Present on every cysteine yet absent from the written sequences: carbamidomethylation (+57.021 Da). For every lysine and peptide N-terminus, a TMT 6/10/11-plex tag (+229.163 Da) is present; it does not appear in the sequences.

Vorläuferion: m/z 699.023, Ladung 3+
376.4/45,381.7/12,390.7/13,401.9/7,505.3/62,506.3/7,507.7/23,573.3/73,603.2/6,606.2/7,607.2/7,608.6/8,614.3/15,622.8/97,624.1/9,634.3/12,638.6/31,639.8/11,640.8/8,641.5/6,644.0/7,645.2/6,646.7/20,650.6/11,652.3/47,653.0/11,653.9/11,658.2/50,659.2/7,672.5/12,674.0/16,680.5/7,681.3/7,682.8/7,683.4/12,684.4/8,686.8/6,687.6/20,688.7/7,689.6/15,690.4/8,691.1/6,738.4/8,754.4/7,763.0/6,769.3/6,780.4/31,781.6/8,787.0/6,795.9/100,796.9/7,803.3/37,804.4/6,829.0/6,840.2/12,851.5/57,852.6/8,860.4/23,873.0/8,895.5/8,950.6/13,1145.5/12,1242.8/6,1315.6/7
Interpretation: CAPMNPNMVAQFEK
Estimated probability: 99%
Elemental formula: C85[13C]8H149N21[15N]2O25S3 | Share of listed intensity explained: 67% | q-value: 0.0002 | Source protein: ATPase AAA-type core domain-containing protein (PAPYR_6454, A0ABQ8UF68) | Protein positions: 97-110 | Protein's organism: Paratrimastix pyriformis | Observed mass: 2094.047 Da
Annotated peaks:
mz,ion
795.9,b_12^2
622.8,b_9^2
573.3,b_8^2
505.3,y_2
851.5,y_5
658.2,b_10^2
652.3,y_3
376.4,y_1
803.3,b_5
780.4,y_4
860.4,b_13^2
507.7,b_7^2
646.7,y_9^2
950.6,y_6
390.7,y_4^2
634.3,y_3-H2O
1145.5,b_8
781.6,y_4+i
852.6,y_5+i
506.3,y_2+i
1315.6,b_10
787.0,b_12-H2O^2
769.3,y_11^2
804.4,b_5+i

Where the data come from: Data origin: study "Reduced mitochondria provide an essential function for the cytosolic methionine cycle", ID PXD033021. Sampled organism(s): Paratrimastix pyriformis. Sample details: material: cells; tmt channels: differential centrifugation subcellular fractions (LOPIT). Digestion protease: trypsin. Acquisition: CID on Orbitrap Fusion. Expect fragment mass errors of up to 0.5 m/z.